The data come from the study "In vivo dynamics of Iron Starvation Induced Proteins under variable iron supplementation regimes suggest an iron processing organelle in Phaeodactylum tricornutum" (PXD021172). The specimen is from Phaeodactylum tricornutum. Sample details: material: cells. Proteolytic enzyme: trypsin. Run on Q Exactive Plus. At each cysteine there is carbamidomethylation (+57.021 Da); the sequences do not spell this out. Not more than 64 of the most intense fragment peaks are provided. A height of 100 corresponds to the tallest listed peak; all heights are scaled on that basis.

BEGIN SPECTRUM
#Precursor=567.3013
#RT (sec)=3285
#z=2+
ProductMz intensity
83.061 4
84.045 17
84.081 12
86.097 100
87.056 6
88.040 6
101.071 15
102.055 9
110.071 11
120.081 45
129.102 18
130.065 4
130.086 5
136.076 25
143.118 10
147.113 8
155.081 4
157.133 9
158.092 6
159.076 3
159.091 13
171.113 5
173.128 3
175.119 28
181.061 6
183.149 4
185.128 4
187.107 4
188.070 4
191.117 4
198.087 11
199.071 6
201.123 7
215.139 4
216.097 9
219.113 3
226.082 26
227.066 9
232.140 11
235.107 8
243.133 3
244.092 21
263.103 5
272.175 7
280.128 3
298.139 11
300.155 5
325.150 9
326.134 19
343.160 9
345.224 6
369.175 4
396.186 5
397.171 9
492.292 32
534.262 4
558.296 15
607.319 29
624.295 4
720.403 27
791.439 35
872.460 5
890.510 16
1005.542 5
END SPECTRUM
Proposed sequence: QDVALDFIGR, probability 99%
PTMs: none
Molecular formula: C50H80N14O16
Theoretical neutral mass: 1132.5877 Da
Precursor error: +0.3 ppm
Explained intensity: 72%
Backbone bonds with an ion: 9 of 9
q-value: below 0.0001
Source protein: DNA-directed RNA polymerase subunit beta (PHATRDRAFT_11441, B7FVG3)
Position in protein: 340-349
Observed mass: 1132.588 Da
Fragment annotation:
mz,ion
84.05,immonium Q-NH3
86.10,immonium L/I
88.04,immonium D
101.07,a1
120.08,immonium F
143.12,internal-VA-CO
157.13,internal-AL-CO
158.09,y1-NH3
171.11,internal-VA
175.12,y1
185.13,internal-AL
216.10,a2
226.08,b2-H2O
227.07,b2-NH3
232.14,y2
235.11,internal-DF-CO
244.09,b2
263.10,internal-DF
300.16,internal-ALD
325.15,b3-H2O
326.13,b3-NH3
343.16,b3
345.22,y3
396.19,b4-H2O
397.17,b4-NH3
492.29,y4
558.30,p-H2O^2
607.32,y5
624.30,b6-H2O
720.40,y6
791.44,y7
890.51,y8
1005.54,y9